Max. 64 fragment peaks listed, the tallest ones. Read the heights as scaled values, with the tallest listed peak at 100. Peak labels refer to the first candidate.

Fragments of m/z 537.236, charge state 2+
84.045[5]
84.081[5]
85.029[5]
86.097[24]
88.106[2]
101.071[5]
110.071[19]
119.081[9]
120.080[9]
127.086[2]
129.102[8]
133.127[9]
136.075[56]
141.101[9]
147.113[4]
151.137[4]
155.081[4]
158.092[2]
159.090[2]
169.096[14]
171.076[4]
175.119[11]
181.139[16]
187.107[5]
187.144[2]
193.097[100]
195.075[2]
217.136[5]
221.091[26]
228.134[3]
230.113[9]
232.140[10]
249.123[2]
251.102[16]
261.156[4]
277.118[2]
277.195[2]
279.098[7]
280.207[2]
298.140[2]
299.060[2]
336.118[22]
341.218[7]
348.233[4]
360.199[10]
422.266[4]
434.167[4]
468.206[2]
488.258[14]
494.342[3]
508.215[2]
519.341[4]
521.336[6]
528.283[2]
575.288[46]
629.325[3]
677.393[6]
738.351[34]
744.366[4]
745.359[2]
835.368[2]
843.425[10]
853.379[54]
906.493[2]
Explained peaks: 175.119 [y1 +R] | 232.140 [y2 +G] | 360.199 [y3 +Q] | 488.258 [y4 +Q] | 575.288 [y5 +S] | 738.351 [y6 +Y] | 853.379 [y7 +D] | 221.091 [b2 +GY] | 336.118 [b3 +D] | 158.092 [y1-NH3] | 835.368 [y7-H2O] | 193.097 [a2] | 251.102 [YS internal] | 279.098 [YD internal] | 84.045 [imm Q-NH3] | 101.071 [imm Q] | 136.075 [imm Y]
Candidate: GYDYSQQGR (99%)
PTMs: none
Theoretical neutral mass: 1072.4574 Da
Explained intensity: 62%
Protein match: Protein YIPF5 (YIPF5, Q969M3)
Species: Homo sapiens
Precursor neutral mass: 1072.457 Da
Order not shown by the fragments: G1-Y2

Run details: Organism: Homo sapiens. Conditions of this sample: strain: HCA2-hTert; material: primary fibroblasts; genotype: ATG5 knockout; treatment: heavy SILAC labeling (13C6 Arg, 13C6 Lys); time: 4 days of labeling; medium: SILAC MEM with 15% dialyzed FBS; setting: confluent quiescent culture; fraction: 3. Ions fragmented via HCD.